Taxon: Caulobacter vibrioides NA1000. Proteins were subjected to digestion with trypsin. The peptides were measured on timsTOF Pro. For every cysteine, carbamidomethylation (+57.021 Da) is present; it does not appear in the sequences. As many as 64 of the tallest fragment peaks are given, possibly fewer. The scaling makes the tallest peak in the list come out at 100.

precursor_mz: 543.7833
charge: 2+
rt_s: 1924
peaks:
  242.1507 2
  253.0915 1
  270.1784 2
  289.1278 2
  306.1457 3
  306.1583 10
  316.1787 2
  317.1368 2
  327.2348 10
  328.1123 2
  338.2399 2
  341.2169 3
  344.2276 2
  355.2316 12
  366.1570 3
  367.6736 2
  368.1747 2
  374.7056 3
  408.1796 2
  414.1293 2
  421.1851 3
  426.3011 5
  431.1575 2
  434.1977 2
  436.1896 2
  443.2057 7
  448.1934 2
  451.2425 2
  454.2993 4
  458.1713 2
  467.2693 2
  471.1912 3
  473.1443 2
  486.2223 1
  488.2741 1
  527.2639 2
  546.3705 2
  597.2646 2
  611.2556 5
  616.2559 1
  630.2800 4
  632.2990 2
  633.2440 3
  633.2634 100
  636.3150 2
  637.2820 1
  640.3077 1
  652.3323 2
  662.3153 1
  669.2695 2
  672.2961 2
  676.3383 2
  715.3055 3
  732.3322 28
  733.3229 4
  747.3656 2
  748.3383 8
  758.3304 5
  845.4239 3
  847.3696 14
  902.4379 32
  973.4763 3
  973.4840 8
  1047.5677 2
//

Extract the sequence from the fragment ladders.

The neutral mass is 1085.552 Da for the 2+ precursor at m/z 543.7833.

The y ions, taken from the C-terminus, build up from water plus a proton (19.018):
y2 306.1583: +287.1405 = a gap that fits M + R, or T + W (order open)
y3 421.1851: +115.0268 = D
y5 633.2634: +212.0783 = a gap that fits D + P (order open)
y6 732.3322: +99.0688 = V
y7 845.4239: +113.0917 = L/I
y8 902.4379: +57.0140 = G
y9 973.4763: +71.0384 = A
From the last y ion to the intact peptide (MH+): 113.08 = L/I

b ions in order from the N-terminus, measured from a proton (1.007):
b? 242.1507: +241.1434 = a gap that fits L/I + Q (order open)
b? 355.2316: +113.0809 = L/I
b? 454.2993: +99.0677 = V

Combined: LAGLV[gap 212.0783]D[gap 287.1405]. These steps give only the mass of each gap. L is written for L/I.

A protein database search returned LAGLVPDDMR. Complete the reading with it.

212.0783: PD, 212.080 by calculation
287.1405: MR, 287.142 by calculation
Its calculated mass is 1085.554 Da, and the precursor gives 1085.552.

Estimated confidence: confident, 99%
Peaks accounted for: 242.1507 b3, 270.1784 int(GLV), 289.1278 y2-17, 306.1583 y2, 317.1368 y5^2, 328.1123 int(PDD), 341.2169 int(AGLV), 355.2316 b4, 421.1851 y3, 443.2057 y8-17^2, 454.2993 b5, 633.2634 y5, 715.3055 y6-17, 732.3322 y6, 845.4239 y7, 902.4379 y8, 973.4763 y9